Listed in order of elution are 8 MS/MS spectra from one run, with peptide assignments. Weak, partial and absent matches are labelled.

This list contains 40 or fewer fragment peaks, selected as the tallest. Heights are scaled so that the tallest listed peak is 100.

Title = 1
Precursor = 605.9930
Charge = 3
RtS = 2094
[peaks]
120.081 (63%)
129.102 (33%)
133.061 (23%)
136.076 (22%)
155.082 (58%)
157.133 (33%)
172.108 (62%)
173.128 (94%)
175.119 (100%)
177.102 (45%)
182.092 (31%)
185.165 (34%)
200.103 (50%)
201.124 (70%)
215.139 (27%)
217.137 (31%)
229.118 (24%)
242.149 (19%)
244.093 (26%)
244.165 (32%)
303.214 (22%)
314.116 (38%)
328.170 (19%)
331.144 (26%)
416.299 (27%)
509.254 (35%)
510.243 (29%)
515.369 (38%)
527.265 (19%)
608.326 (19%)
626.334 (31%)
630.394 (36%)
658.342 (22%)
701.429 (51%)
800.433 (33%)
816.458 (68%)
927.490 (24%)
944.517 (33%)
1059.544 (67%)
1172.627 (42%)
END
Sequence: QAMLTVLDQDADVLKR 75%
Observed mass: 1814.957 Da
Peak annotations:
* 172.11 = a2
* 173.13 = TV-CO internal
* 175.12 = y1
* 182.09 = b2-H2O
* 200.10 = b2
* 201.12 = TV internal
* 215.14 = LT internal
* 229.12 = LD internal
* 244.09 = DQ internal
* 303.21 = y2
* 314.12 = b3-NH3
* 331.14 = b3
* 416.30 = y3
* 515.37 = y4
* 527.27 = b5-H2O
* 626.33 = b6-H2O
* 630.39 = y5
* 701.43 = y6
* 816.46 = y7
* 927.49 = y8-NH3
* 944.52 = y8
* 1059.54 = y9
* 1172.63 = y10

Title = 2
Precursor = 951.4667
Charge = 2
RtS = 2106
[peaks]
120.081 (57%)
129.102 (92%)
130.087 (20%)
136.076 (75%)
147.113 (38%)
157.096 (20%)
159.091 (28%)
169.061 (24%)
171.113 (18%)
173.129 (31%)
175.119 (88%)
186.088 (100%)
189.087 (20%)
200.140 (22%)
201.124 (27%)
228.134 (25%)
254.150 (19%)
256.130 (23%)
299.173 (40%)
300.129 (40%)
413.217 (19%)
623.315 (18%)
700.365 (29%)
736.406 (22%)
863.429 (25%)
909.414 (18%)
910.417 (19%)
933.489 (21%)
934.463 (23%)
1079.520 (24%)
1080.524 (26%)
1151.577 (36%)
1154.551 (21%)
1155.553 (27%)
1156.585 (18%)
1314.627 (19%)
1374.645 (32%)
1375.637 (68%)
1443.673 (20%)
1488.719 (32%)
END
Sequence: GQNLLGYYQYPDDVVR picked at isotope +2 95%
Formula: C86H126N22O27; Intensity explained: 41%; Bond coverage: 8 of 15; Observed mass: 1900.919 Da (M+2 peak); Order taken from the database: G1-Q2, G6-Y7, Y8-Q9, P11-V15
Peak annotations:
* 136.08 = immonium Y
* 169.06 = b2-NH3
* 175.12 = y1
* 186.09 = b2
* 300.13 = b3
* 413.22 = b4
* 700.37 = y6
* 863.43 = y7
* 1154.55 = y9
* 1155.55 = y9 13C
* 1374.65 = y11
* 1375.64 = y11 13C

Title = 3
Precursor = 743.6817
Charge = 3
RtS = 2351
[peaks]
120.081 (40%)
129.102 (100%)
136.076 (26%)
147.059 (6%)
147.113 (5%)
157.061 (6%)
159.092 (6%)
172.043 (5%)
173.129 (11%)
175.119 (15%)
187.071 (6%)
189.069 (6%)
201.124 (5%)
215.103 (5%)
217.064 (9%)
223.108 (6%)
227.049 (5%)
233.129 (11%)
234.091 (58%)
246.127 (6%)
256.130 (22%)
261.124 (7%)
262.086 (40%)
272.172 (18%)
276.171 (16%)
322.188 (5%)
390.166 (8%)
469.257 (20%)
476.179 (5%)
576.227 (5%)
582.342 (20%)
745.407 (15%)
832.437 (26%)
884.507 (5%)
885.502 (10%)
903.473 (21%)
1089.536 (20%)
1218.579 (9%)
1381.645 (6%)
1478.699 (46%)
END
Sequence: SC(+71.04)VDFKPYEGEASYIFFR 75%
Observed mass: 2228.023 Da
Peak annotations:
* 120.08 = immonium F
* 136.08 = immonium Y
* 175.12 = y1
* 187.07 = EG internal
* 215.10 = VD internal
* 233.13 = PY-CO internal
* 234.09 = a2
* 261.12 = PY internal
* 262.09 = b2
* 276.17 = FK internal
* 322.19 = y2
* 390.17 = PYE internal
* 469.26 = y3
* 476.18 = b4
* 582.34 = y4
* 745.41 = y5
* 832.44 = y6
* 903.47 = y7
* 1089.54 = y9
* 1218.58 = y10
* 1381.65 = y11
* 1478.70 = y12

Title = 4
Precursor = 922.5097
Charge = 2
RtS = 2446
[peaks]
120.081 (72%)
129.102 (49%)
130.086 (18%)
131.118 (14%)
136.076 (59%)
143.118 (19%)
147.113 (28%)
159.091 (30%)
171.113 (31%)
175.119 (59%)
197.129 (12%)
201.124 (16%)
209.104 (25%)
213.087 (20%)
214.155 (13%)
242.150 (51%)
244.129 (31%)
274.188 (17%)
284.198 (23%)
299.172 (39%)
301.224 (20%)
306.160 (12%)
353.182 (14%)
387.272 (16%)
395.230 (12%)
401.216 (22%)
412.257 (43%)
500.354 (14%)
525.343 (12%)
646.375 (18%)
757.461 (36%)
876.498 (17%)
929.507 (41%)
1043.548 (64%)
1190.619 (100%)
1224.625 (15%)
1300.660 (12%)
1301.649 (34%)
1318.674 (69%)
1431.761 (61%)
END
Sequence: LGLQLQFNGDQELLVR picked at isotope +1 99%
Formula: C82H135N23O25; Intensity explained: 67%; Bond coverage: 12 of 15; Observed mass: 1843.005 Da (M+1 peak); Order taken from the database: L1-G2, G9-D10, Q11-E12
Peak annotations:
* 120.08 = immonium F
* 143.12 = a2
* 171.11 = b2
* 175.12 = y1
* 214.16 = LQ-CO internal
* 242.15 = LQ internal
* 274.19 = y2
* 284.20 = b3
* 299.17 = GLQ internal
* 387.27 = y3
* 395.23 = b4-NH3
* 412.26 = b4
* 500.35 = y4
* 525.34 = b5
* 757.46 = y6
* 929.51 = y8
* 1043.55 = y9
* 1190.62 = y10
* 1300.66 = y11-H2O
* 1301.65 = y11-NH3
* 1318.67 = y11
* 1431.76 = y12

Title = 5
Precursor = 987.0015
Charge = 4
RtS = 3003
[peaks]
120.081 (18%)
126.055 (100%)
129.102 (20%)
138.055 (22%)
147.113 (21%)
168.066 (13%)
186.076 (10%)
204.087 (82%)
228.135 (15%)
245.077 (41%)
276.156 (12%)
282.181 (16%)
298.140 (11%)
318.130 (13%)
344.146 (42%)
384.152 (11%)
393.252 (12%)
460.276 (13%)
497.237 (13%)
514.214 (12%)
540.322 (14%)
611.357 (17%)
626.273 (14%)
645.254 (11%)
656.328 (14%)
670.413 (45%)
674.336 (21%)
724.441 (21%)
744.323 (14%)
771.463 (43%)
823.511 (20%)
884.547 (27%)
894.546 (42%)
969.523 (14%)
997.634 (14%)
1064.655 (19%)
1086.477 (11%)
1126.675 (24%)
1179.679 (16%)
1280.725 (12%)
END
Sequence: TTDVTGVVTLPEGTEMVMPGDNIEMSIELITPIAIEK picked at isotope +1 85%
Formula: C171H287N39O60S3; Intensity explained: 38%; Bond coverage: 10 of 36; Observed mass: 3943.977 Da (M+1 peak); Order taken from the database: T1-D3, V4-V7, V8-I27, P32-I33, A34-I35
Peak annotations:
* 129.10 = y1-H2O
* 147.11 = y1
* 276.16 = y2
* 282.18 = PIA internal
* 318.13 = b3
* 384.15 = PGDN internal
* 460.28 = y4
* 497.24 = PGDNI internal
* 514.21 = PEGTE internal
* 645.25 = PEGTEM internal
* 656.33 = b7-H2O
* 670.41 = y6
* 674.34 = b7
* 771.46 = y7
* 884.55 = y8
* 969.52 = b10-H2O
* 997.63 = y9
* 1126.68 = y10

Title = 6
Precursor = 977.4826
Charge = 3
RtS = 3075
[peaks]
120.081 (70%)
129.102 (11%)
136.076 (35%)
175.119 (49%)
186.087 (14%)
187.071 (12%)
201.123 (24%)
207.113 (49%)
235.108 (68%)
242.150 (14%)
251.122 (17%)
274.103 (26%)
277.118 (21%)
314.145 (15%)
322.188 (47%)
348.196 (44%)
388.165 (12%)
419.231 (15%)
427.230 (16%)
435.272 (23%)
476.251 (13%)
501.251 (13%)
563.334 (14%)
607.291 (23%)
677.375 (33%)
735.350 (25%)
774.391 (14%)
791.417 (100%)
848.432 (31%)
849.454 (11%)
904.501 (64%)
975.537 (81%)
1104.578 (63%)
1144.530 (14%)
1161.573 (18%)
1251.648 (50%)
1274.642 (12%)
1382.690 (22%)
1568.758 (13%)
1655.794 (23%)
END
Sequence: AYLAGMQIGQQISGEMFEAINNQLFR picked at isotope +1 99%
Formula: C129H201N35O39S2; Intensity explained: 94%; Bond coverage: 21 of 25; Observed mass: 2929.426 Da (M+1 peak); Order taken from the database: A1-Y2, G9-Q11, G14-E15
Peak annotations:
* 120.08 = immonium F
* 136.08 = immonium Y
* 175.12 = y1
* 186.09 = GQ internal
* 187.07 = GE internal
* 201.12 = IS internal
* 207.11 = a2
* 235.11 = b2
* 242.15 = QI internal
* 274.10 = SGE internal
* 277.12 = FE internal
* 314.15 = GQQ internal
* 322.19 = y2
* 348.20 = b3
* 388.17 = AGMQ internal
* 419.23 = b4
* 427.23 = QIGQ internal
* 435.27 = y3
* 476.25 = b5
* 563.33 = y4
* 607.29 = b6
* 677.38 = y5
* 735.35 = b7
* 774.39 = y6-NH3
* 791.42 = y6
* 848.43 = b8
* 904.50 = y7
* 975.54 = y8
* 1104.58 = y9
* 1161.57 = b11
* 1251.65 = y10
* 1382.69 = y11
* 1568.76 = y13
* 1655.79 = y14

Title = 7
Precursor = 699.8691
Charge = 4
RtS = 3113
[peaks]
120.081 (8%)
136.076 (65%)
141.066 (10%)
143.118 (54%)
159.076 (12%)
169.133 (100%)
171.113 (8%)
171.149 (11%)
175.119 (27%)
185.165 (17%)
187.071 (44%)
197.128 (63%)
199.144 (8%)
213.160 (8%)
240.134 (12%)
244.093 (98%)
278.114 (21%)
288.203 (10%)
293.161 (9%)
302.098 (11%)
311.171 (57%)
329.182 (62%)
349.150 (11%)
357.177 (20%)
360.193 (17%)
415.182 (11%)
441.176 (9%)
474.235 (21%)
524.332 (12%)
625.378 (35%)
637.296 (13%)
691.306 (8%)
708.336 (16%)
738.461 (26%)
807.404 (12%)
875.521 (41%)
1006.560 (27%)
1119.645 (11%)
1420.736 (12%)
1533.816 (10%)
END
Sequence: ADGIPVYNYAVVIDDALMHITHVIR picked at isotope +1 98%
Formula: C127H199N33O36S; Intensity explained: 89%; Bond coverage: 13 of 24; Observed mass: 2795.447 Da (M+1 peak); Order taken from the database: A1-D2, P5-V12, D14-A16, H22-V23
Peak annotations:
* 136.08 = immonium Y
* 143.12 = GI-CO internal
* 159.08 = a2
* 169.13 = PV-CO internal
* 171.11 = GI internal
* 171.15 = VV-CO internal
* 175.12 = y1
* 185.17 = VI-CO internal
* 187.07 = b2
* 197.13 = PV internal
* 199.14 = VV internal
* 213.16 = VI internal
* 244.09 = b3
* 278.11 = YN internal
* 288.20 = y2
* 302.10 = DDA internal
* 329.18 = a4
* 349.15 = NYA internal
* 357.18 = b4
* 360.19 = PVY internal
* 415.18 = IDDA internal
* 441.18 = YNY internal
* 474.24 = PVYN internal
* 524.33 = y4
* 625.38 = y5
* 637.30 = PVYNY internal
* 708.34 = PVYNYA internal
* 738.46 = y6
* 875.52 = y7
* 1006.56 = y8
* 1119.65 = y9
* 1420.74 = y12
* 1533.82 = y13

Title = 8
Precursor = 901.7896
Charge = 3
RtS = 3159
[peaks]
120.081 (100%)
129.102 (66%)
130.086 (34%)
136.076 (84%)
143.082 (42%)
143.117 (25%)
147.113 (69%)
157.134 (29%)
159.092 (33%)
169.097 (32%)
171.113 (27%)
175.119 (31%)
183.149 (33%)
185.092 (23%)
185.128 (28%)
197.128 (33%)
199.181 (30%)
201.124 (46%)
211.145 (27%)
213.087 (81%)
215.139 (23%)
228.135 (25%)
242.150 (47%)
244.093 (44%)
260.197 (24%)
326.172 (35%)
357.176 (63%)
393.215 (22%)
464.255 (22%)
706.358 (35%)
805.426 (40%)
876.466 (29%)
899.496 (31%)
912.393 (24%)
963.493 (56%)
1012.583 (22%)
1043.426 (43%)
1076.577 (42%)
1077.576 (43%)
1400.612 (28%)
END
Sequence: AAVDPDDVEMLQDLILSAVNQAM(+15.99)VK picked at isotope +2 99%
Formula: C115H193N29O41S2; Intensity explained: 47%; Bond coverage: 13 of 24; Observed mass: 2702.347 Da (M+2 peak); Order taken from the database: P5-E9, L11-I15, N20-Q21, M23-V24
Peak annotations:
* 129.10 = y1-H2O
* 130.09 = y1-NH3
* 143.08 = b2
* 147.11 = y1
* 242.15 = b3
* 357.18 = b4
* 393.22 = y3
* 464.26 = y4
* 706.36 = y6
* 805.43 = y7
* 876.47 = y8
* 899.50 = y9-CH4SO
* 912.39 = b9
* 963.49 = y9
* 1012.58 = y10-CH4SO
* 1043.43 = b10
* 1076.58 = y10
* 1077.58 = y10 13C

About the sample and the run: Digest: trypsin. Instrument used: Q Exactive HF. Fragmentation used: HCD.